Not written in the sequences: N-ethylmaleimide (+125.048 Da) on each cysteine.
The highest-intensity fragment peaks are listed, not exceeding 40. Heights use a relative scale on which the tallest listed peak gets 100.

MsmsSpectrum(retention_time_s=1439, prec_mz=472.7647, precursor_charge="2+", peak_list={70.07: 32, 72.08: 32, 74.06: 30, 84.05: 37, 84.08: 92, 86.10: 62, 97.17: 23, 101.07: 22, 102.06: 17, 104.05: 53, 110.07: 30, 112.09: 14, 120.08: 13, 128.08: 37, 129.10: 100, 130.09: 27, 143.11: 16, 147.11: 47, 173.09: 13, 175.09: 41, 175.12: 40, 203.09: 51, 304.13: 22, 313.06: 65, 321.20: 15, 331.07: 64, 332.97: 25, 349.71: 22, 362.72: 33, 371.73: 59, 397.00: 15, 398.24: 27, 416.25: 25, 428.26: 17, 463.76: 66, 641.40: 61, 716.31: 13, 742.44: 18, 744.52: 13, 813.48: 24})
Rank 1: MATPKPTAK [secure]
PTMs: none
Elemental formula: C41H73N11O12S
Calculated mass: 943.5161 Da
Intensity explained: 59%
Bonds covered: 5 of 8
Protein match: Ciz1 zinc finger protein, isoform A (Ciz1, Q9VT61)
Organism: Drosophila melanogaster
Residues the ladder does not order: P4-K5, P6-A8
Labelled peaks:
70.07	imm P
74.06	imm T
84.08	imm K-NH3
104.05	imm M
129.10	y1-H2O
130.09	y1-NH3
147.11	y1
173.09	AT internal
175.09	a2
203.09	b2
304.13	b3
321.20	y6++
362.72	y7-H2O++
371.73	y7++
398.24	y4-H2O
416.25	y4
463.76	precursor-H2O++
641.40	y6
742.44	y7
813.48	y8

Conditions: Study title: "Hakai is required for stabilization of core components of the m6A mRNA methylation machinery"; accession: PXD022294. Source organism: Drosophila melanogaster. Experimental condition: strain: S2R+; material: cells; genotype: control knockdown (lacZ dsRNA). Cleaved with trypsin. Setup: Q Exactive Plus, HCD.